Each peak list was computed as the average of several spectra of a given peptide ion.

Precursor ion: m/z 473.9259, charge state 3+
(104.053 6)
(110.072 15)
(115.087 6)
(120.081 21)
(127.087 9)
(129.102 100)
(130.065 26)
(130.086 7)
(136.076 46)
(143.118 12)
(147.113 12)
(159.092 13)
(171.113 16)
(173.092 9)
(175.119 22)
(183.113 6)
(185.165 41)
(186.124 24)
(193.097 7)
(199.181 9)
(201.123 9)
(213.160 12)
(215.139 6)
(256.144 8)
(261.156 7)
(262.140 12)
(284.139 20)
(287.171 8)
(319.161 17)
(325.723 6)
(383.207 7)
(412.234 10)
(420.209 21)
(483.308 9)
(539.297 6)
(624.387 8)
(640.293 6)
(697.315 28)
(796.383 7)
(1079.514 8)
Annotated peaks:
* 136.076 = imm(Y)
* 159.092 = imm(W)
* 185.165 = a2
* 213.160 = b2
* 262.140 = y2
* 287.171 = int. TGK
* 319.161 = y3
* 383.207 = int. PWV
* 412.234 = int. KPW
* 420.209 = y4
* 624.387 = b5
* 640.293 = y6
* 697.315 = y7
* 796.383 = y8
* 1079.514 = y10
Putative peptide: LVKPWVGGYTGKD
Match confidence: 99%
Mods: none | Monoisotopic mass: 1418.7558 Da | Share of listed intensity explained: 39% | Cleavages seen: 8 of 12 | Organism: Escherichia coli | Order taken from the database: L1-V2, P4-W5, G8-Y9, K12-D13

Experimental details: The sample was obtained from Escherichia coli. Peptide fragmentation: HCD.